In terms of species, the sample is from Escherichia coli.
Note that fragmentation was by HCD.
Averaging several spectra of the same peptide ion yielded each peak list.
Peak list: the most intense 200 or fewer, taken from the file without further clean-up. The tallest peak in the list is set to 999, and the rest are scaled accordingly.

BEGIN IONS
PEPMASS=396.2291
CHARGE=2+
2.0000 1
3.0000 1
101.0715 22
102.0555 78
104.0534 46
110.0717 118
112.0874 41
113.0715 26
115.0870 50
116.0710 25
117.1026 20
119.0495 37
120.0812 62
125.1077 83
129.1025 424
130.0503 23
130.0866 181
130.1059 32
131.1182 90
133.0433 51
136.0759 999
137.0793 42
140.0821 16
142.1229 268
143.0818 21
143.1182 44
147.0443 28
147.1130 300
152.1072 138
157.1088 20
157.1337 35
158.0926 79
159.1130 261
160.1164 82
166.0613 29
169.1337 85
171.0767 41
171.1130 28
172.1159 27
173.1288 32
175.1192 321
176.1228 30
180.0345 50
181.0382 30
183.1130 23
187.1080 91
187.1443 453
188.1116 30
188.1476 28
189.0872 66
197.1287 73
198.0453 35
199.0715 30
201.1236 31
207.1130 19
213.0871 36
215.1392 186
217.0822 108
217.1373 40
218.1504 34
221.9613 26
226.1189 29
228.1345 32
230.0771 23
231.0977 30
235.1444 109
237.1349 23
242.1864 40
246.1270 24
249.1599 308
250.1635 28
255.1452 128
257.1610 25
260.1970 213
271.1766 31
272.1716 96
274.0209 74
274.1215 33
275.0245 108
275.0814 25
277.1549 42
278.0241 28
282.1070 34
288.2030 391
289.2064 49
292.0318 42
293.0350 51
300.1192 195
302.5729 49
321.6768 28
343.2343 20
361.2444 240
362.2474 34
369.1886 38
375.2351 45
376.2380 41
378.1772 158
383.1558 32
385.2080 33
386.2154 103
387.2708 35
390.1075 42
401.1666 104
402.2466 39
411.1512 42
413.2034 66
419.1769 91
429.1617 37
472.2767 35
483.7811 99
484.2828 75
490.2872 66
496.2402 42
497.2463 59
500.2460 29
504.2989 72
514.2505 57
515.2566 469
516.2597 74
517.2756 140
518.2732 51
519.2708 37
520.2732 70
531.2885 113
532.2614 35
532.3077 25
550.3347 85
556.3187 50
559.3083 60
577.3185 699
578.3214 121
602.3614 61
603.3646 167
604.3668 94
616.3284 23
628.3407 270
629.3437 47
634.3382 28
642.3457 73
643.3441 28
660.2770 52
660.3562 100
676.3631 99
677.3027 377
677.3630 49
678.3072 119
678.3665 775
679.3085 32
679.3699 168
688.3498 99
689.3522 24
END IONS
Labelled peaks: 678.3665 is y6 | 577.3185 is y5 | 187.1443 is a2 | 129.1025 is y1-H2O | 147.1130 is y1 | 361.2444 is y3 | 260.1970 is y2 | 215.1392 is b2 | 130.0866 is y1-NH3 | 679.3699 is y6 isotope | 578.3214 is y5 isotope | 660.3562 is y6-H2O | 419.1769 is internal TSET | 102.0555 is imm E | 197.1287 is b2-H2O | 490.2872 is y4 | 413.2034 is b4-H2O | 559.3083 is y5-H2O | 514.2505 is b5-H2O | 242.1864 is y2-H2O | 532.2614 is b5 | 472.2767 is y4-H2O | 362.2474 is y3 isotope | 130.1059 is y1-H2O isotope | 188.1476 is a2 isotope | 237.1349 is y4-NH3++ | 343.2343 is y3-H2O
What it could be:
1. LTSETLK - 99%
Calculated mass: 790.4436 Da; Matched intensity: 32%; Source protein: Phosphomannomutase (manB, P24175); Protein's organism: Escherichia coli